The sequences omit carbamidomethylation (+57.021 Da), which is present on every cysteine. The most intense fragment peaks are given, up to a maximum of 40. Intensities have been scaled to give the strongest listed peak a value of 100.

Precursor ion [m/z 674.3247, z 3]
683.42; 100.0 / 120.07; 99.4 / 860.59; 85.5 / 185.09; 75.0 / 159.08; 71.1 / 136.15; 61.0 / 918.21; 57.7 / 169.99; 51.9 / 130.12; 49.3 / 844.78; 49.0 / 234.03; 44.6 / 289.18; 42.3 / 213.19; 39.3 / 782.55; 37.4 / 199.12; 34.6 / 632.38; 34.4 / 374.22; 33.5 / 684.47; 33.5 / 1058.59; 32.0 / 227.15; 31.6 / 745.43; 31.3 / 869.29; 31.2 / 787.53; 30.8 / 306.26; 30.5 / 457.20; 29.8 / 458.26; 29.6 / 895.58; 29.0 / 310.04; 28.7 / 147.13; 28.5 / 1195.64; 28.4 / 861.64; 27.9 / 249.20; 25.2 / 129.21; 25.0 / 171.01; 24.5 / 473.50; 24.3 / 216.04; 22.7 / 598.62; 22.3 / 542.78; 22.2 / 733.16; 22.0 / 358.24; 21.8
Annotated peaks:
mz,ion
147.13,y1
310.04,y2
457.20,y3
683.42,y5
782.55,y6
895.58,y7
1058.59,y8
1195.64,y9
598.62,y9 2+
787.53,y12 2+
844.78,y13 2+
918.21,y14 2+
129.21,y1-H2O
473.50,b7-H2O 2+
306.26,a2
120.07,imm(F)
136.15,imm(Y)
159.08,imm(W)
684.47,y5 iso1
Putative peptide: WFNTNYHYIVPEFYK
Posterior probability: 99%
Other candidates: none
Mods: none
Molecular formula: C101H129N21O24
Theoretical neutral mass: 2019.9519 Da
Precursor error: +0.2 ppm
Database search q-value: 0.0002
From protein: 5-methyltetrahydropteroyltriglutamate--homocysteine methyltransferase (metE, P57142)
Protein positions: 115-129
Residues the ladder does not order: T4-Y6, P11-E12

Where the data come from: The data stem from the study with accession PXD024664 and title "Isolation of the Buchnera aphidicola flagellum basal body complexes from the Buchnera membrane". This sample is of Buchnera aphidicola str. APS (Acyrthosiphon pisum) origin. Sample details: strain: APS (symbiont of Acyrthosiphon pisum); material: Buchnera cells isolated from pea aphids; host: Acyrthosiphon pisum line LSR1, 4th instar. The protease here was trypsin. Analysis was carried out on Orbitrap Fusion. Fragments were measured at unit resolution, so match them within 0.5 m/z.